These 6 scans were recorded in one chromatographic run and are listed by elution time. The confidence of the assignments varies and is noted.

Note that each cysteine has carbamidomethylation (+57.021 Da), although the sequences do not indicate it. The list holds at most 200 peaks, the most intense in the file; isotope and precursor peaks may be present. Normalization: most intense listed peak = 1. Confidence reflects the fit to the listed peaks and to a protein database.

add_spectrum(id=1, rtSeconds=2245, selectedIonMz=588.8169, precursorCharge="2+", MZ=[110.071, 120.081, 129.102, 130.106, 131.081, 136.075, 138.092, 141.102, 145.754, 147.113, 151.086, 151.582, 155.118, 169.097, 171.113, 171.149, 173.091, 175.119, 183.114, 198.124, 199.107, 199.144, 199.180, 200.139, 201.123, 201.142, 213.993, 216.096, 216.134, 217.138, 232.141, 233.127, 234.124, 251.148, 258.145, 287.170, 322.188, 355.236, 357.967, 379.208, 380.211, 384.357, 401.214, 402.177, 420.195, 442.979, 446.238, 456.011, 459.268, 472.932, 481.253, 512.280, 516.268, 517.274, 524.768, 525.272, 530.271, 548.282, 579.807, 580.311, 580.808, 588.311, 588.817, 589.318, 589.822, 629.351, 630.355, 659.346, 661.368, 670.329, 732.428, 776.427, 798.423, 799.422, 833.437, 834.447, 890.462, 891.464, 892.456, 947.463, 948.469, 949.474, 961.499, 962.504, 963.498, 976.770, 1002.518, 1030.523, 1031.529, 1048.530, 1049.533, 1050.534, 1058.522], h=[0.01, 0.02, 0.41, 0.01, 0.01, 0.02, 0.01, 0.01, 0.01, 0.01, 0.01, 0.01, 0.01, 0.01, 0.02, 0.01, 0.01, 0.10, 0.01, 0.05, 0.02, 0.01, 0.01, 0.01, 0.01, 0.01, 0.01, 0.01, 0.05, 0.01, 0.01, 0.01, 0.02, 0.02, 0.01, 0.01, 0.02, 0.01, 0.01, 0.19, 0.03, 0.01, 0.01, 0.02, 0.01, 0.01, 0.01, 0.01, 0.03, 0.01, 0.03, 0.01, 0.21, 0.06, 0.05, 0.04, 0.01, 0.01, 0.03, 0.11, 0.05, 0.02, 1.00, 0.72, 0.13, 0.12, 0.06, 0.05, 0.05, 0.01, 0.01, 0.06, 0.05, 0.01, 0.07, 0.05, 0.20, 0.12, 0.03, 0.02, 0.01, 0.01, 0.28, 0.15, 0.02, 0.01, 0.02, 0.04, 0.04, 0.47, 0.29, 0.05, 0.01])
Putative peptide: KSAGGFIHGFR
Est. probability: 99%
What each peak is: {"110.07": "imm(H)", "120.08": "imm(F)", "175.12": "y1", "198.12": "b2-H2O", "199.11": "b2-NH3", "216.10": "SAG internal", "216.13": "b2", "217.14": "b2 iso1", "251.15": "IH internal", "287.17": "b3", "322.19": "y2", "379.21": "y3", "380.21": "y3 iso1", "401.21": "b5", "481.25": "y9(2+)", "516.27": "y4", "517.27": "y4 iso1", "524.77": "y10(2+)", "525.27": "y10(2+) iso1", "530.27": "b6-H2O", "548.28": "b6", "579.81": "p-H2O(2+)", "588.82": "p(2+)", "589.32": "p(2+) iso1", "589.82": "p(2+) iso2", "629.35": "y5", "630.36": "y5 iso1", "661.37": "b7", "776.43": "y6", "798.42": "b8", "799.42": "b8 iso1", "833.44": "y7", "834.45": "y7 iso1", "890.46": "y8", "891.46": "y8 iso1", "961.50": "y9", "962.50": "y9 iso1", "1002.52": "b10", "1030.52": "y10-H2O", "1031.53": "y10-H2O iso1", "1048.53": "y10", "1049.53": "y10 iso1", "1050.53": "y10 iso2"}

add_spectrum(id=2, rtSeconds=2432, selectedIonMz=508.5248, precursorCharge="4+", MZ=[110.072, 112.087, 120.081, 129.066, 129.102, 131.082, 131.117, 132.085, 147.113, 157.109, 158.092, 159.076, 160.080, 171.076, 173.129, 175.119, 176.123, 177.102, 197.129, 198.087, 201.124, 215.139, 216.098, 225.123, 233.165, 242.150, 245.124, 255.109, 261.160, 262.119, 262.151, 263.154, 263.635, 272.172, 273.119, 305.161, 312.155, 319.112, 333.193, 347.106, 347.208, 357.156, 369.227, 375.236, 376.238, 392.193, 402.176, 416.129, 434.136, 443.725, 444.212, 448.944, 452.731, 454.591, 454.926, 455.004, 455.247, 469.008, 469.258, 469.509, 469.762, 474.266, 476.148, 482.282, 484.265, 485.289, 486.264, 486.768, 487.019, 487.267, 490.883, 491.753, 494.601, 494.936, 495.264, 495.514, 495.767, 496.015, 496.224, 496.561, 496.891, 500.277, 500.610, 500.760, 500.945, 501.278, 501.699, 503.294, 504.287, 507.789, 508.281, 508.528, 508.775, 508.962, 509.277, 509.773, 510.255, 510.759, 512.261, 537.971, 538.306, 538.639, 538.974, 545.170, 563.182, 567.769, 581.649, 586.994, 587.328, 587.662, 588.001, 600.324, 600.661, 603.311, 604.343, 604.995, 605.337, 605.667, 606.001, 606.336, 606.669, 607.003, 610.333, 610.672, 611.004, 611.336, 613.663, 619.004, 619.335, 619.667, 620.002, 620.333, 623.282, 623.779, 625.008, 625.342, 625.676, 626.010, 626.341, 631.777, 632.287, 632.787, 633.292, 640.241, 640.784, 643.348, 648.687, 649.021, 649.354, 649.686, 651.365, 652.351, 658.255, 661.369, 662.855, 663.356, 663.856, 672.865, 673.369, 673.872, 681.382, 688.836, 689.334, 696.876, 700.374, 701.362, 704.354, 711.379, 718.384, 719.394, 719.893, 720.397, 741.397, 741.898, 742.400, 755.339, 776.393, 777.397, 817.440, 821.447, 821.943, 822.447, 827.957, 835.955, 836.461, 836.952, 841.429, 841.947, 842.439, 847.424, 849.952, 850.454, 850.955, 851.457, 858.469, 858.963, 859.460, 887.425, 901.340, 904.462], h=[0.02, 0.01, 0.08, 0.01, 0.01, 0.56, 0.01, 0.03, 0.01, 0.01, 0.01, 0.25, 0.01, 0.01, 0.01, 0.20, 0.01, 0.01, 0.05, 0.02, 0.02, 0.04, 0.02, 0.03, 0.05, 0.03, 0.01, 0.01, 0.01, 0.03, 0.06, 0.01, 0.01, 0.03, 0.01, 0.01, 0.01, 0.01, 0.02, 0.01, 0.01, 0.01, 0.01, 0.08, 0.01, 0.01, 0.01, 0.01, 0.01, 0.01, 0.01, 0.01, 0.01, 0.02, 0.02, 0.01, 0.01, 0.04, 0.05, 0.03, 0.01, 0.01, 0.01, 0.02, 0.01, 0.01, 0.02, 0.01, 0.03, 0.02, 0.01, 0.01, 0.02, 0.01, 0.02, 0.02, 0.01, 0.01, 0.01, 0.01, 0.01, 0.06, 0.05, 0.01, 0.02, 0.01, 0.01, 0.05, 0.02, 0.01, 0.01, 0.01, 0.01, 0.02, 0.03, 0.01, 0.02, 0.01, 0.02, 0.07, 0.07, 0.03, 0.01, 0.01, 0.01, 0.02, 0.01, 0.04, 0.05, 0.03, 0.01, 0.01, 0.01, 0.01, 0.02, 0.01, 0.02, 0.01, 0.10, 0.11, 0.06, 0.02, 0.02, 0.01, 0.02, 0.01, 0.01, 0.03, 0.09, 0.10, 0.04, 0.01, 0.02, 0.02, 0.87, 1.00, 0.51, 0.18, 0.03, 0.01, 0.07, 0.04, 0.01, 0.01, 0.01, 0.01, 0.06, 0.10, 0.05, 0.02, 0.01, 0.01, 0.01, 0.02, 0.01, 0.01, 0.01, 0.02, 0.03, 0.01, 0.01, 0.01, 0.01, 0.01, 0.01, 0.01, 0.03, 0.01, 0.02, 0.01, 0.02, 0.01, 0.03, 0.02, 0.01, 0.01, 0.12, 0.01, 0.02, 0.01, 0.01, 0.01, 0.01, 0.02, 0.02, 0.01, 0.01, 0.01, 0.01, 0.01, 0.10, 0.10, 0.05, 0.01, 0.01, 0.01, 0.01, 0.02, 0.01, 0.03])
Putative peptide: SAGGFIHGFRYTVRAVHR
Est. probability: 99%
What each peak is: {"110.07": "imm(H)", "112.09": "imm(R-NH3)", "120.08": "imm(F)", "129.07": "AG internal", "131.08": "a2", "132.09": "a2 iso1", "157.11": "y1-H2O", "158.09": "y1-NH3", "159.08": "b2", "160.08": "b2 iso1", "173.13": "TV-CO internal", "175.12": "y1", "176.12": "y1 iso1", "198.09": "b3-H2O", "201.12": "TV internal", "216.10": "b3", "233.17": "FI-CO internal", "245.12": "a4", "255.11": "b4-H2O", "261.16": "FI internal", "262.12": "GGF internal", "273.12": "b4", "369.23": "y6(2+)", "402.18": "b5-H2O", "454.59": "y11(3+)", "454.93": "y11(3+) iso1", "469.01": "y16(4+)", "469.26": "y16(4+) iso1", "469.51": "y16(4+) iso2", "469.76": "y16(4+) iso3", "482.28": "y4", "486.77": "y17(4+)", "500.28": "y12(3+)", "500.61": "y12(3+) iso1", "500.95": "y12(3+) iso2", "501.28": "y12(3+) iso3", "508.53": "p(4+)", "508.78": "p(4+) iso1", "537.97": "y13(3+)", "538.31": "y13(3+) iso1", "538.64": "y13(3+) iso2", "538.97": "y13(3+) iso3", "586.99": "y14(3+)", "587.33": "y14(3+) iso1", "587.66": "y14(3+) iso2", "588.00": "y14(3+) iso3", "606.00": "y15(3+)", "606.34": "y15(3+) iso1", "606.67": "y15(3+) iso2", "607.00": "y15(3+) iso3", "625.01": "y16(3+)", "625.34": "y16(3+) iso1", "625.68": "y16(3+) iso2", "626.01": "y16(3+) iso3", "648.69": "y17(3+)", "649.02": "y17(3+) iso1", "649.35": "y17(3+) iso2", "649.69": "y17(3+) iso3", "672.87": "y11-NH3(2+)", "673.37": "y11-NH3(2+) iso1", "673.87": "y11-NH3(2+) iso2", "681.38": "y11(2+)", "688.84": "b13-NH3(2+)", "689.33": "b13-NH3(2+) iso1", "741.40": "y12-NH3(2+)", "741.90": "y12-NH3(2+) iso1", "742.40": "y12-NH3(2+) iso2"}

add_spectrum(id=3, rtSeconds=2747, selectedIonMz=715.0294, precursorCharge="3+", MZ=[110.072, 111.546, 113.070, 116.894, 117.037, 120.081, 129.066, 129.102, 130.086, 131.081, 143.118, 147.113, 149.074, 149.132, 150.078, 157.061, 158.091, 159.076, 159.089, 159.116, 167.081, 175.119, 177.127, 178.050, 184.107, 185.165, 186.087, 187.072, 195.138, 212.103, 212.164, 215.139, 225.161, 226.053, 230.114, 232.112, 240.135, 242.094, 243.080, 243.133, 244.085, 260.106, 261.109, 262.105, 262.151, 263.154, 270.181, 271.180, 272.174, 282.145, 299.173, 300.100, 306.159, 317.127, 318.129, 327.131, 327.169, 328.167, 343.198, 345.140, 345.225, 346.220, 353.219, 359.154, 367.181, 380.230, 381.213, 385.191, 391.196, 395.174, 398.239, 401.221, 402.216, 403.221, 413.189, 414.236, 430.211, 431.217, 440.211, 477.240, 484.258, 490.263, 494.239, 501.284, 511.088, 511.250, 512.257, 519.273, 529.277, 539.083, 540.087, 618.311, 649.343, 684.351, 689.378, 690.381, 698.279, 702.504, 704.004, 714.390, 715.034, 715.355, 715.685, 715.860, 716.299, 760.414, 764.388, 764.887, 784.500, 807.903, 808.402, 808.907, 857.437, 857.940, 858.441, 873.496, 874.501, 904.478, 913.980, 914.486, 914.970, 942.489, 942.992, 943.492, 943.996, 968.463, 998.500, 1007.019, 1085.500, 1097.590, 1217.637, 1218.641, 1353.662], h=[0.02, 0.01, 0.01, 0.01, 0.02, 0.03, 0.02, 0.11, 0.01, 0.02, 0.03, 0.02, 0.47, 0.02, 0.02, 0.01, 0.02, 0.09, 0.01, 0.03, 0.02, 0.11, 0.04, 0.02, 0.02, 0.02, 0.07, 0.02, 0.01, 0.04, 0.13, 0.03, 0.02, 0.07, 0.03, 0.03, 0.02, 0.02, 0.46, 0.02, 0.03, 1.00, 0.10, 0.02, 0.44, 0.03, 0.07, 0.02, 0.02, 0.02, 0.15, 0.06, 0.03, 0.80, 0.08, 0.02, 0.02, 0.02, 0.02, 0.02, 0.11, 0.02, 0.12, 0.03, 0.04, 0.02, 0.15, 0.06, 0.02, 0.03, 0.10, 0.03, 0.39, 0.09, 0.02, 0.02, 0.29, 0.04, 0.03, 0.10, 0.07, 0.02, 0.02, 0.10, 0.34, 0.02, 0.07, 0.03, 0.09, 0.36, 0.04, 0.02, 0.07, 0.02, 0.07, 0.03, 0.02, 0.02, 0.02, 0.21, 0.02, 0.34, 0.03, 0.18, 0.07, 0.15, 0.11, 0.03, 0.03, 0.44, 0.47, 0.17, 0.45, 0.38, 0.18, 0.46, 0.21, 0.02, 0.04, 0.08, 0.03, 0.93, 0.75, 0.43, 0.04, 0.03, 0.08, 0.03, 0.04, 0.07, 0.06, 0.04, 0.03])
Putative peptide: MQGLVSTESLWQHRVESR
Est. probability: 99%
What each peak is: {"110.07": "imm(H)", "158.09": "y1-NH3", "175.12": "y1", "186.09": "QG internal", "232.11": "a2", "242.09": "b2-H2O", "243.08": "b2-NH3", "244.09": "b2-NH3 iso1", "260.11": "b2", "261.11": "b2 iso1", "262.15": "y2", "263.15": "y2 iso1", "270.18": "GLV internal", "299.17": "QGL internal", "300.10": "b3-NH3", "317.13": "b3", "318.13": "STE internal", "391.20": "y3", "398.24": "QGLV internal", "402.22": "a4", "403.22": "a4 iso1", "413.19": "b4-NH3", "430.21": "b4", "431.22": "b4 iso1", "490.26": "y4", "501.28": "a5", "512.26": "b5-NH3", "529.28": "b5", "649.34": "y10(2+)", "764.39": "y12(2+)", "764.89": "y12(2+) iso1", "807.90": "y13(2+)", "808.40": "y13(2+) iso1", "808.91": "y13(2+) iso2", "857.44": "y14(2+)", "857.94": "y14(2+) iso1", "858.44": "y14(2+) iso2", "913.98": "y15(2+)", "942.49": "y16(2+)", "942.99": "y16(2+) iso1", "943.49": "y16(2+) iso2", "944.00": "y16(2+) iso3"}

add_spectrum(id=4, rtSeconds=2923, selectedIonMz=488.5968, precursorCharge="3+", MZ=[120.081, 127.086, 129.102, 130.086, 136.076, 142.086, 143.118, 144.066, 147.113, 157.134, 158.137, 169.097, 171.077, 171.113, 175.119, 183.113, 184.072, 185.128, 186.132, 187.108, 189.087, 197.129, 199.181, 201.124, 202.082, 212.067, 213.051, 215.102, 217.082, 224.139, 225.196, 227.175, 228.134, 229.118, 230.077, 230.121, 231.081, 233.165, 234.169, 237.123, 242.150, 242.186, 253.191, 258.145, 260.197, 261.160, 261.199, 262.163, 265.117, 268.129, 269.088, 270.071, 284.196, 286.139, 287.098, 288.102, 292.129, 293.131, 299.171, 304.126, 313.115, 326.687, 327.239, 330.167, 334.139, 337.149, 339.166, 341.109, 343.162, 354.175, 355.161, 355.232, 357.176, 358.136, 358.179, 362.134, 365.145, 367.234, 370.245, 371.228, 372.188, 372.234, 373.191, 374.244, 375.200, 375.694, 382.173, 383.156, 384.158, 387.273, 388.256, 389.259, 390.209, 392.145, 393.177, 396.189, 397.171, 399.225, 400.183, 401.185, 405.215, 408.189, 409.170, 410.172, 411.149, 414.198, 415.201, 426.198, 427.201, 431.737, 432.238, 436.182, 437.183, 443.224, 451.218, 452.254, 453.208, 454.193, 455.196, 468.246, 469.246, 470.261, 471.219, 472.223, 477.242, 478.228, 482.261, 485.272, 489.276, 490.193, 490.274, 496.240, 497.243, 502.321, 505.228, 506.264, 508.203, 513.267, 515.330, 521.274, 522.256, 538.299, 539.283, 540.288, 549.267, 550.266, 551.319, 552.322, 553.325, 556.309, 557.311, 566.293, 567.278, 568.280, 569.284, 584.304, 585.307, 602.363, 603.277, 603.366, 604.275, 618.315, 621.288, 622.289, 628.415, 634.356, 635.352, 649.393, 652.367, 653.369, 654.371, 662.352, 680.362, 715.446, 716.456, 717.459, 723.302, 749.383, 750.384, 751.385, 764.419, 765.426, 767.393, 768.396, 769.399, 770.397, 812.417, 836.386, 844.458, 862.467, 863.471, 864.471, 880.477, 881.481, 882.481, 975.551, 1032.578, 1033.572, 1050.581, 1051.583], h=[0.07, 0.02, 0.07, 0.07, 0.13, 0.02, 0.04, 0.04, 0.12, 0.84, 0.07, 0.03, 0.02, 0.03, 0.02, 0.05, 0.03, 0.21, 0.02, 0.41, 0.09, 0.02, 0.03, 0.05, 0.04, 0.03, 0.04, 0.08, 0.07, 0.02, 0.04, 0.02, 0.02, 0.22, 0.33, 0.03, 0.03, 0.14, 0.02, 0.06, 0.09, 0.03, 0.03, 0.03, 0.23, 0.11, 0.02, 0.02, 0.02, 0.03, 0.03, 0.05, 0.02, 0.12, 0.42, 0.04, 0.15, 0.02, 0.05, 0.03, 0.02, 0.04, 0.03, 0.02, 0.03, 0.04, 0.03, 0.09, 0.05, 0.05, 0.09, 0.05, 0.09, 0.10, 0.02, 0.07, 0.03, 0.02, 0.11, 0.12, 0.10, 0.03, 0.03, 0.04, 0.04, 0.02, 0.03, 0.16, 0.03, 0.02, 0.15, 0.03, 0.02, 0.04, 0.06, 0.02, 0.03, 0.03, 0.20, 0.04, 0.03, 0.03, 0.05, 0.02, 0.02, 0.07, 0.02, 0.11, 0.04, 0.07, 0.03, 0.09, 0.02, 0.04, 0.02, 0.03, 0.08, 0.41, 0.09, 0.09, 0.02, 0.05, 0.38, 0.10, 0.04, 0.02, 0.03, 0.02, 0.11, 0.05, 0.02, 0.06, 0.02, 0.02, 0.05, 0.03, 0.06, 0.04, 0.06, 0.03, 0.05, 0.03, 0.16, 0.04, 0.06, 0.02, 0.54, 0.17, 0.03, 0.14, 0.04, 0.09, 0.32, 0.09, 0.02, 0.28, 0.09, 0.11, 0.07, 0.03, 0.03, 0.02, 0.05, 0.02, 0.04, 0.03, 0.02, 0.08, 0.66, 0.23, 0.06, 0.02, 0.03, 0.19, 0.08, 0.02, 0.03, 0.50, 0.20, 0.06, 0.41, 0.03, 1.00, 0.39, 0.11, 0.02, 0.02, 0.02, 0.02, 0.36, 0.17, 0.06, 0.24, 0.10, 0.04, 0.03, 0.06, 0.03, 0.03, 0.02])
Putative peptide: AINN(deam)GLLDTYQLK
Est. probability: 90%
Other possibilities: AIN(deam)NGLLDTYQLK - 5%
The doubt is over which residue is modified.
What each peak is (best match): {"129.10": "y1-H2O", "130.09": "y1-NH3", "136.08": "imm(Y)", "143.12": "GL-CO internal", "147.11": "y1", "157.13": "a2", "158.14": "a2 iso1", "171.11": "GL internal", "185.13": "b2", "186.13": "b2 iso1", "189.09": "DT-CO internal", "199.18": "LL-CO internal", "201.12": "LD-CO internal", "202.08": "NN(deam)-CO internal", "217.08": "DT internal", "227.18": "LL internal", "228.13": "IN internal", "229.12": "LD internal", "230.08": "NN(deam) internal", "230.12": "LD internal iso1", "231.08": "NN(deam) internal iso1", "237.12": "TY-CO internal", "242.15": "QL internal", "242.19": "y2-H2O", "260.20": "y2", "261.20": "y2 iso1", "265.12": "TY internal", "284.20": "GLL internal", "286.14": "N(deam)GL internal", "287.10": "NN(deam)G internal", "288.10": "NN(deam)G internal iso1", "292.13": "YQ internal", "293.13": "YQ internal iso1", "299.17": "b3", "326.69": "y5(2+)", "330.17": "LDT internal", "343.16": "INN(deam) internal", "370.25": "y3-H2O", "371.23": "y3-NH3", "372.23": "y3-NH3 iso1", "388.26": "y3", "389.26": "y3 iso1", "393.18": "TYQ internal", "396.19": "b4-H2O", "397.17": "b4-NH3", "399.23": "N(deam)GLL internal", "400.18": "INN(deam)G internal", "401.19": "INN(deam)G internal iso1", "405.22": "YQL internal", "414.20": "b4", "415.20": "b4 iso1", "431.74": "y7-H2O(2+)", "432.24": "y7-H2O(2+) iso1", "443.22": "a5", "453.21": "b5-H2O", "454.19": "b5-NH3", "455.20": "b5-NH3 iso1", "471.22": "b5", "472.22": "b5 iso1", "506.26": "TYQL internal", "508.20": "DTYQ internal", "551.32": "y4", "552.32": "y4 iso1", "553.33": "y4 iso2", "556.31": "a6", "557.31": "a6 iso1", "566.29": "b6-H2O", "567.28": "b6-NH3", "568.28": "b6-NH3 iso1", "569.28": "b6-NH3 iso2", "584.30": "b6", "585.31": "b6 iso1", "634.36": "y5-H2O", "652.37": "y5", "653.37": "y5 iso1", "654.37": "y5 iso2", "680.36": "b7-NH3", "749.38": "y6-H2O", "750.38": "y6-H2O iso1", "751.39": "y6-H2O iso2", "767.39": "y6", "768.40": "y6 iso1", "769.40": "y6 iso2", "770.40": "y6 iso3", "812.42": "b8", "862.47": "y7-H2O", "863.47": "y7-H2O iso1", "864.47": "y7-H2O iso2", "880.48": "y7", "881.48": "y7 iso1", "882.48": "y7 iso2", "975.55": "y8-H2O", "1032.58": "y9-H2O", "1033.57": "y9-H2O iso1", "1050.58": "y9", "1051.58": "y9 iso1"}

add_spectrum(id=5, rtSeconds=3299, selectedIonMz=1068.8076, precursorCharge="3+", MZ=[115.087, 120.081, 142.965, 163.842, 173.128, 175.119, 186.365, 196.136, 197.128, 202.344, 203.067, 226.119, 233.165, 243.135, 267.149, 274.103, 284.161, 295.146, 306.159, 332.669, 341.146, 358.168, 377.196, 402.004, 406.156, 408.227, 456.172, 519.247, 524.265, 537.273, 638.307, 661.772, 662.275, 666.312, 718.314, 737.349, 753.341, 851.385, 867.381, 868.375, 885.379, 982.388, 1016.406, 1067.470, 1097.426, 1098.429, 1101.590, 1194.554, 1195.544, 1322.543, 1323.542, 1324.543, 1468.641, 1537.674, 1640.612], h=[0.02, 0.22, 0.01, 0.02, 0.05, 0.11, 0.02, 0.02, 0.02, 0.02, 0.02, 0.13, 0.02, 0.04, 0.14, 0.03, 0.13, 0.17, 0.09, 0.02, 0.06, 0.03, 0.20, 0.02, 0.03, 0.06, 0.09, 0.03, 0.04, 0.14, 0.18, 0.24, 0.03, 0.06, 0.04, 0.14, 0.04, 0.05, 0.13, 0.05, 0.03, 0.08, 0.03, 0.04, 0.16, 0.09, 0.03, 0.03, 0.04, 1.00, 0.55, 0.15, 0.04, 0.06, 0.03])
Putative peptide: FFLEEANTN(deam)QSADSITLPQDDNDNFAMR
Est. probability: 50%
Other possibilities: FFLEEANTNQ(deam)SADSITLPQDDNDNFAMR - 35%; FFLEEAN(deam)TNQSADSITLPQDDNDNFAMR - 5%
The doubt is over which residue is modified.
What each peak is (best match): {"120.08": "imm(F)", "175.12": "y1", "203.07": "DS internal", "226.12": "PQ internal", "243.14": "LE internal", "267.15": "a2", "274.10": "SAD internal", "295.15": "b2", "306.16": "y2", "341.15": "PQD internal", "377.20": "y3", "408.23": "b3", "456.17": "PQDD internal", "519.25": "FLEE internal", "524.27": "y4", "537.27": "b4", "638.31": "y5", "661.77": "y11(2+)", "662.28": "y11(2+) iso1", "666.31": "b5", "718.31": "y12(2+)", "737.35": "b6", "753.34": "y6", "851.39": "b7", "867.38": "y7", "982.39": "y8", "1097.43": "y9", "1098.43": "y9 iso1", "1195.54": "b10", "1322.54": "y11", "1323.54": "y11 iso1", "1324.54": "y11 iso2", "1468.64": "b13", "1537.67": "b14-H2O"}

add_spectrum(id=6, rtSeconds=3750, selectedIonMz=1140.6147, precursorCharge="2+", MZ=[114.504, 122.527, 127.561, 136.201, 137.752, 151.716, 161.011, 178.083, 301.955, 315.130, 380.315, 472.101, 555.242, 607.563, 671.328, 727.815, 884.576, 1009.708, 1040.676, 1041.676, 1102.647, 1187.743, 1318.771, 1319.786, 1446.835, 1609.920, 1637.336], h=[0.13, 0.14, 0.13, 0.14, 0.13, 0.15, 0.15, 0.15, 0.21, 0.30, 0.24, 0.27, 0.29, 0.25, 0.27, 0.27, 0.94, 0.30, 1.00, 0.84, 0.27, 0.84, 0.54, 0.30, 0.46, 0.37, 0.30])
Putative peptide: VNEASGLYQMFGVLADVILLK
Est. probability: 90%
What each peak is: {"315.13": "NEA internal", "671.33": "b7", "884.58": "y8", "1040.68": "y10", "1041.68": "y10 iso1", "1187.74": "y11", "1318.77": "y12", "1319.79": "y12 iso1", "1446.84": "y13", "1609.92": "y14"}

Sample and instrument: Species sampled: Homo sapiens. The proteins underwent trypsin digestion. How were the ions fragmented? By HCD.